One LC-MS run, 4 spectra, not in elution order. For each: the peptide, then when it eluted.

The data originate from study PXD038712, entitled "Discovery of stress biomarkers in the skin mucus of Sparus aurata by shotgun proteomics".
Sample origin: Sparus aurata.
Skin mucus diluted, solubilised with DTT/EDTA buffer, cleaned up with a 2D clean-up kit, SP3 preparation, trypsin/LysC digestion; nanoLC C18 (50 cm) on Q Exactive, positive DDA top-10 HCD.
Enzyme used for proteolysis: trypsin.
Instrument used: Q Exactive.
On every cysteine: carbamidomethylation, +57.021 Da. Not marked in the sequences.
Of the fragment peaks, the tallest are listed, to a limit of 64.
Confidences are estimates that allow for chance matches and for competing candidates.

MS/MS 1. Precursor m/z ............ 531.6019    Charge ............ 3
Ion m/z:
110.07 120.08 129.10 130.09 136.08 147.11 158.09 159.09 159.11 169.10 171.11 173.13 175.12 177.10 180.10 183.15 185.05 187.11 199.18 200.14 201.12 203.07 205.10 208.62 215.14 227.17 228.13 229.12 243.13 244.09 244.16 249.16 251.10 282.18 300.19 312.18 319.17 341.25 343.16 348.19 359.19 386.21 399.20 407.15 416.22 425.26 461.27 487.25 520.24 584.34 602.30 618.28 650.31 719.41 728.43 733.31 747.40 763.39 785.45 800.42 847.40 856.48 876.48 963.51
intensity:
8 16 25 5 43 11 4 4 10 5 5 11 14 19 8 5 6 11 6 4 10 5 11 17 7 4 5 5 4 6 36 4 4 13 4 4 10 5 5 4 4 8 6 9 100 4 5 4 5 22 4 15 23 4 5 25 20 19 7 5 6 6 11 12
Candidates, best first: {"KIVQDYLDSDPSGR": "confident, 99%"}
Ions assigned: 136.08 imm(Y), 158.09 y1-NH3, 175.12 y1, 208.62 y4++, 319.17 y3, 341.25 b3, 343.16 internal VQD, 399.20 y4-NH3, 407.15 internal QDY, 416.22 y4, 520.24 internal QDYL, 584.34 b5, 618.28 y6, 719.41 a6, 733.31 y7, 747.40 b6
RT: 58.3 min

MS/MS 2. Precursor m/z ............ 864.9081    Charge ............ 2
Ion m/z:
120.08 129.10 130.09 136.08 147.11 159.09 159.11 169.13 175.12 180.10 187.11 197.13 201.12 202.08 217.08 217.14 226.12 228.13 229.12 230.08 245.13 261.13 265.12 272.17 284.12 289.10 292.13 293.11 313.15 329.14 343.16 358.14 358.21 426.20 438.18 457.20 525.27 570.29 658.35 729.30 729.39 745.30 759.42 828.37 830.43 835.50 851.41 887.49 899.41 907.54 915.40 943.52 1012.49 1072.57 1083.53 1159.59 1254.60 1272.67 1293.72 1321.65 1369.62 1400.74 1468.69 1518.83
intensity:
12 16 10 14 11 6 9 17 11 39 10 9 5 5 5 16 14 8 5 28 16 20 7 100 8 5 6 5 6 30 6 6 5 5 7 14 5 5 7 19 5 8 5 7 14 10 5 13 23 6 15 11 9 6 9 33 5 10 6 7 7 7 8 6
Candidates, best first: {"LM(ox)VDGNAIAVYQCMK": "confident, 99%"}
Ions assigned: 129.10 y1-H2O, 130.09 y1-NH3, 136.08 imm(Y), 147.11 y1, 197.13 b2-CH4SO, 261.13 b2, 358.14 internal DGNA, 438.18 y3, 729.30 y5, 828.37 y6, 899.41 y7, 1012.49 y8, 1083.53 y9, 1254.60 y11, 1369.62 y12, 1468.69 y13
RT: 108.7 min

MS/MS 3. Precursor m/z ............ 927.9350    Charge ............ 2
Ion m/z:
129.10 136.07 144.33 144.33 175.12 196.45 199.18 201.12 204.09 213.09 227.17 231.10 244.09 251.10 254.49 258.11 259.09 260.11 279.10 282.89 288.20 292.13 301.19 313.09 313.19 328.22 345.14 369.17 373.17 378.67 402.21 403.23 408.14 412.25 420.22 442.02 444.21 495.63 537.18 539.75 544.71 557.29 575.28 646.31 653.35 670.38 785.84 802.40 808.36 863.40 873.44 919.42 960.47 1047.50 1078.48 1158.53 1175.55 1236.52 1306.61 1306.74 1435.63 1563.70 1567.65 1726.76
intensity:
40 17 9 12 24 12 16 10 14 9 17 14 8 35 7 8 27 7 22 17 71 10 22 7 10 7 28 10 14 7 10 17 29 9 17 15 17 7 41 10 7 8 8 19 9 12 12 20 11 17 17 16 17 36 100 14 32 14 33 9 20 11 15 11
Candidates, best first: {"KYQEMQSSAGVAGDDLR": "confident, 99%"}
Ions assigned: 136.07 imm(Y), 175.12 y1, 244.09 internal AGD, 288.20 y2, 402.21 b3-H2O, 403.23 y3, 420.22 b3, 575.28 y5, 646.31 y6, 802.40 y8, 808.36 b6, 873.44 y9, 919.42 parent-NH3++, 960.47 y10, 1047.50 y11, 1158.53 y12-NH3, 1175.55 y12, 1306.61 y13, 1435.63 y14, 1563.70 y15, 1567.65 b15, 1726.76 y16
RT: 43.4 min

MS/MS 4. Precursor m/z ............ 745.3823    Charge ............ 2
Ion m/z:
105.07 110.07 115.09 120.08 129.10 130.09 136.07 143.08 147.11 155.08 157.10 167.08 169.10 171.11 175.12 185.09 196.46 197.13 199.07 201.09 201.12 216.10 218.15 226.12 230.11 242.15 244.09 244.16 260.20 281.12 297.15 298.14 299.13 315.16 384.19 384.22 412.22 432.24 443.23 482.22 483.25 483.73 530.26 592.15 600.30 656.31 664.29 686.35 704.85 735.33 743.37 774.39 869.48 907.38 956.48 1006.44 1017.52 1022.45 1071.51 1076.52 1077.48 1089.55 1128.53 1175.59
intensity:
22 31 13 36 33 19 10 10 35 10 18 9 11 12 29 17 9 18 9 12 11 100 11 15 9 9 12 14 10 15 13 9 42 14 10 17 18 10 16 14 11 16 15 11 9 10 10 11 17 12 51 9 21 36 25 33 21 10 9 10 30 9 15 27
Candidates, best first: {"SQVSAGSVNVEVDAK": "confident, 99%"}
Ions assigned: 129.10 y1-H2O, 130.09 y1-NH3, 147.11 y1, 199.07 b2-NH3, 201.12 y2-NH3, 216.10 b2, 218.15 y2, 297.15 b3-H2O, 298.14 b3-NH3, 315.16 b3, 384.19 b4-H2O, 432.24 y4, 774.39 y7, 1017.52 y10, 1175.59 y12
RT: 47.7 min